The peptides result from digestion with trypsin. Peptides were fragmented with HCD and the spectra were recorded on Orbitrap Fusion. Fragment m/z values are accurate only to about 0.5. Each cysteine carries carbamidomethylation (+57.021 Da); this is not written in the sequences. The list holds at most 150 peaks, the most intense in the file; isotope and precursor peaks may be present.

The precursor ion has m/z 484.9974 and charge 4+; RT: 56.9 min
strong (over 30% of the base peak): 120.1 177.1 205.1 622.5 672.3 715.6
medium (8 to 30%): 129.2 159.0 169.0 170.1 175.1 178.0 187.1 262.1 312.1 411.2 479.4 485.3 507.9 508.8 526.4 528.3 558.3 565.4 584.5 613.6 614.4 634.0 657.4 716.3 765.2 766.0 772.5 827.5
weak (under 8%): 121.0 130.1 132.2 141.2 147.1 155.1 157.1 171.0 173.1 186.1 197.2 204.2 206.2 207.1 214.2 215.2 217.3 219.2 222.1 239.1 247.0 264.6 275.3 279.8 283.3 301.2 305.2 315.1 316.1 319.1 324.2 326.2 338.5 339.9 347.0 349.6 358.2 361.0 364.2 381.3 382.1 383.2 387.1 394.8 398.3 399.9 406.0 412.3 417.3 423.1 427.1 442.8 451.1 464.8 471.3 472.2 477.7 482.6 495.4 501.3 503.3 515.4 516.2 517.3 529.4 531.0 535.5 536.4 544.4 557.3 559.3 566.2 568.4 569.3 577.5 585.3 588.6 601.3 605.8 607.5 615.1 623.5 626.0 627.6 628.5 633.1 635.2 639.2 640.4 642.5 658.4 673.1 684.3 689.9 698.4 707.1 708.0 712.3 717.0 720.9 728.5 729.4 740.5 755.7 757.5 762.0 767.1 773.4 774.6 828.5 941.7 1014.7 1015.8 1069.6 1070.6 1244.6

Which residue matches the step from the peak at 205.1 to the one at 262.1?
The interval measures 57.0 and matches glycine (G), residue mass 57.0.

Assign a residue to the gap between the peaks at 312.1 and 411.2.
The spacing comes out at 99.1. That corresponds to valine (V), residue mass 99.1.

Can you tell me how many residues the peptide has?
It contains 18 residues.

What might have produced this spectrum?
GFGFVSVNDGGKDVFVHR [very strong, 99%]

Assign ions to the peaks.
175.1	y1
312.1	y2
411.2	y3
558.3	y4
657.4	y5
772.5	y6
479.4	y8++
507.9	y9++
565.4	y10++
622.5	y11++
672.3	y12++
715.6	y13++
765.2	y14++
205.1	b2
262.1	b3
187.1	b2-H2O
177.1	a2
120.1	immonium F
559.3	y4 isotope
658.4	y5 isotope
773.4	y6 isotope

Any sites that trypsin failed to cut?
1, located after K12.